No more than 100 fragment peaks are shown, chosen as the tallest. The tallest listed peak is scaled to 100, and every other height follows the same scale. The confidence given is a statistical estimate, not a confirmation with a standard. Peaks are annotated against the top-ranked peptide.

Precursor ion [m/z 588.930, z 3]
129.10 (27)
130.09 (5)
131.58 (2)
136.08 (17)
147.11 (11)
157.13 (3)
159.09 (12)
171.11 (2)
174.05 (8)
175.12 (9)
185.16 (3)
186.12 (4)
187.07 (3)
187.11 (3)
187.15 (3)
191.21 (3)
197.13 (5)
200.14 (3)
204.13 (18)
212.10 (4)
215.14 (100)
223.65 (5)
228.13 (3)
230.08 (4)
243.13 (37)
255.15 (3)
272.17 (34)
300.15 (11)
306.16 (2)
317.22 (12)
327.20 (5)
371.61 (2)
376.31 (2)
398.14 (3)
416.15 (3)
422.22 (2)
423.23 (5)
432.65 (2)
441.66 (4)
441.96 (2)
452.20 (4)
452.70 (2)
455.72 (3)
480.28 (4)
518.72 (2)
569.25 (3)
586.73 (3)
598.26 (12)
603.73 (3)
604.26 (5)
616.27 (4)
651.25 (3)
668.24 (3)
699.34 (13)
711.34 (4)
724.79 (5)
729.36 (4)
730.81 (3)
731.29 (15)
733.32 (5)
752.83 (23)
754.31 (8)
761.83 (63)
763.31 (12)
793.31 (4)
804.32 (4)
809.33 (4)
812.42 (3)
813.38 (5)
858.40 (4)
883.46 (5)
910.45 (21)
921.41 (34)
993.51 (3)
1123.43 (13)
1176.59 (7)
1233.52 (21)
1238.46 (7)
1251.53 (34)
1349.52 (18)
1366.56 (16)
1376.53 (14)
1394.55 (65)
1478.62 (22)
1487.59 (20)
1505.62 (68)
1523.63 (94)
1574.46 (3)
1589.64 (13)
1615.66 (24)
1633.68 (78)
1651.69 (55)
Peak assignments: 129.10 y1-H2O | 130.09 y1-NH3 | 136.08 imm Y | 147.11 y1 | 171.11 int. LG | 186.12 y2-H2O | 187.07 int. EG | 187.11 y2-NH3 | 204.13 y2 | 215.14 a2 | 230.08 int. DN | 243.13 b2 | 300.15 b3 | 317.22 y3 | 480.28 y4 | 518.72 y9++ | 569.25 y10++ | 733.32 y13++ | 752.83 y14-H2O++ | 761.83 y14++ | 883.46 y8 | 1233.52 y11-H2O | 1251.53 y11 | 1349.52 y12-NH3 | 1366.56 y12 | 1505.62 y14-NH3 | 1633.68 y15-H2O | 1651.69 y15
What it could be:
* IEGVDNTDAANFYLGK plus a calcium ion in place of two protons (+37.947 Da), site not determined (very likely, 90%)
Precursor neutral mass: 1763.768 Da

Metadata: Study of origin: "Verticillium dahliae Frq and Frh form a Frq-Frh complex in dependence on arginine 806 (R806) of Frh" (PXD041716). The sample was obtained from Verticillium dahliae JR2. Sample details: strain: JR2; material: mycelium; medium: simulated xylem medium; time: 2 days; extract: GFP pull-down eluate. The protease used was trypsin. Data were collected on Q Exactive HF. These are deconvoluted peaks, so an ion of higher charge, the precursor included, can appear at its 1+ m/z.